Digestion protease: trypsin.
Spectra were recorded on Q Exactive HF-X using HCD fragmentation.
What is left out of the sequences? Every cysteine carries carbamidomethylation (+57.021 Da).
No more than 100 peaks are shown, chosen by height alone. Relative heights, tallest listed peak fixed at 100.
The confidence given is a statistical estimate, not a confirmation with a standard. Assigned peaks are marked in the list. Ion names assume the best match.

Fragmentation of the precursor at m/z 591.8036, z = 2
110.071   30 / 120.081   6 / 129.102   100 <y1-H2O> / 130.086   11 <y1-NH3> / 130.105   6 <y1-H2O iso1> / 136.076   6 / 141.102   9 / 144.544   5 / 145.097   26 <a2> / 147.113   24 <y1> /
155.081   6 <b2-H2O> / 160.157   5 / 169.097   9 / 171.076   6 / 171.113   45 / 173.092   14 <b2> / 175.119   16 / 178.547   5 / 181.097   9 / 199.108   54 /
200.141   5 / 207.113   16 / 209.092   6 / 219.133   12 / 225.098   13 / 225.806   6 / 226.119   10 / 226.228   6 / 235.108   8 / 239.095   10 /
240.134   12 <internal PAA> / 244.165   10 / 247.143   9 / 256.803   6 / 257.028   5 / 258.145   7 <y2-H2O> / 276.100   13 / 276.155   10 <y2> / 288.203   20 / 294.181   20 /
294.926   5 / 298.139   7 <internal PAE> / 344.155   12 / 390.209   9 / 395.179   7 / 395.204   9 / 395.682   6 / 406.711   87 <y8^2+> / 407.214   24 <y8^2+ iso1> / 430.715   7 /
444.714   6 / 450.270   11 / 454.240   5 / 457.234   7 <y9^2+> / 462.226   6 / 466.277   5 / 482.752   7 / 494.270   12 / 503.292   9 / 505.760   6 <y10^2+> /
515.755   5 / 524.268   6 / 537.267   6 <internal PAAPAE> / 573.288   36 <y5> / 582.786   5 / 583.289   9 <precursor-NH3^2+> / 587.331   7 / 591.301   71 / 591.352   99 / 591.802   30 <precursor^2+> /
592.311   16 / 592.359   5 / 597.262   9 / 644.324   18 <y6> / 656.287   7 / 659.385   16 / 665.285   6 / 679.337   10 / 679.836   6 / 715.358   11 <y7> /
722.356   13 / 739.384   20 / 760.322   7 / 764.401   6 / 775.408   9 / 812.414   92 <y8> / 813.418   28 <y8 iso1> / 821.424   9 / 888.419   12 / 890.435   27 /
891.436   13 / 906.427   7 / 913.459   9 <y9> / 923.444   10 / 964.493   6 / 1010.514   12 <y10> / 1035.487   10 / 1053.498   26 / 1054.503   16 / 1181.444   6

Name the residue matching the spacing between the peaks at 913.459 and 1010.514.
Delta = 97.055; match: proline (P) (residue mass 97.053).

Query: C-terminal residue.
That is lysine (K).

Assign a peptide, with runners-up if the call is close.
TAPTPAAPAEEK - 99%

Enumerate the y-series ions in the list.
y1, y2, y5, y6, y7, y8, y9 and y10.

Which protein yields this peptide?
Ran protein binding protein (A0A0F7SEL9), residues 280 to 291.